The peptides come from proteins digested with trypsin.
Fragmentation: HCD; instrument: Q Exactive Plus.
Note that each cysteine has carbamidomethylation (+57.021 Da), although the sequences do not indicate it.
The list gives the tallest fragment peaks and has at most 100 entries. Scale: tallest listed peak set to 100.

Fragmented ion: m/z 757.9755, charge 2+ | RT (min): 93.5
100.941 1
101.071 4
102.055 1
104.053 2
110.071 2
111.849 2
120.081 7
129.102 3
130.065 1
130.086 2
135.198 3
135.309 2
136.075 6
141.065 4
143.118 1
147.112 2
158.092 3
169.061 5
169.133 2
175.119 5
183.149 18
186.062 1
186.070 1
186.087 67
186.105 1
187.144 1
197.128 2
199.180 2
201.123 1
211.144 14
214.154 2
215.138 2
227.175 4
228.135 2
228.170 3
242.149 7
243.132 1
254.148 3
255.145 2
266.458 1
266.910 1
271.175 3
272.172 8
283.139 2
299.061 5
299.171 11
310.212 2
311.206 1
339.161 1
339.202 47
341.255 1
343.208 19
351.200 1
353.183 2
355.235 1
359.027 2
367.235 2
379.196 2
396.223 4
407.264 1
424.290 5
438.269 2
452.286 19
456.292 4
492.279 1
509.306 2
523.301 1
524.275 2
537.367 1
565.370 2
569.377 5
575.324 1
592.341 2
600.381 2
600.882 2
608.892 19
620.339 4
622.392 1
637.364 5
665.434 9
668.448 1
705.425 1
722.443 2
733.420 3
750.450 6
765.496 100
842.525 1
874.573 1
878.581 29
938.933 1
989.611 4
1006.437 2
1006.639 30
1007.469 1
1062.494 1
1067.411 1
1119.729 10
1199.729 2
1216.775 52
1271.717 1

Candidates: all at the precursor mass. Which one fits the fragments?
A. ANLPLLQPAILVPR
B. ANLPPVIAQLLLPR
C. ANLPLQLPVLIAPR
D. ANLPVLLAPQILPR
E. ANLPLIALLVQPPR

C fits best.

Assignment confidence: near certain, 99%
Peak identities:
| m/z | ion |
|---|---|
| 765.496 | y7 |
| 186.087 | b2 |
| 1216.775 | y11 |
| 339.202 | int. PLQ |
| 1006.639 | y9 |
| 878.581 | y8 |
| 608.892 | y11(2+) |
| 452.286 | int. LPLQ |
| 343.208 | y3 |
| 183.149 | int. LP-CO |
| 211.144 | int. LP |
| 299.171 | b3 |
| 1119.729 | y10 |
| 665.434 | y12(2+) |
| 272.172 | y2 |
| 242.149 | int. LQ |
| 750.450 | b7 |
| 169.061 | b2-NH3 |
| 175.119 | y1 |
| 569.377 | y5 |
| 637.364 | b6 |
| 456.292 | y4 |
| 101.071 | imm Q |
| 227.175 | int. LI |
| 989.611 | y9-NH3 |
| 396.223 | b4 |
| 620.339 | b6-NH3 |
| 271.175 | a3 |
| 158.092 | a2 |
| 733.420 | b7-NH3 |
| 600.882 | y11-NH3(2+) 13C |
| 199.180 | int. LI-CO |
| 600.381 | y11-NH3(2+) |
| 509.306 | b5 |
| 197.128 | int. PV |
| 379.196 | b4-NH3 |
| 214.154 | int. LQ-CO |
| 310.212 | int. LPV |
| 228.135 | int. NL |
| 255.145 | y2-NH3 |
| 169.133 | int. PV-CO |
| 438.269 | int. NLPL |
| 668.448 | y6 |
| 492.279 | b5-NH3 |
| 355.235 | int. LQL |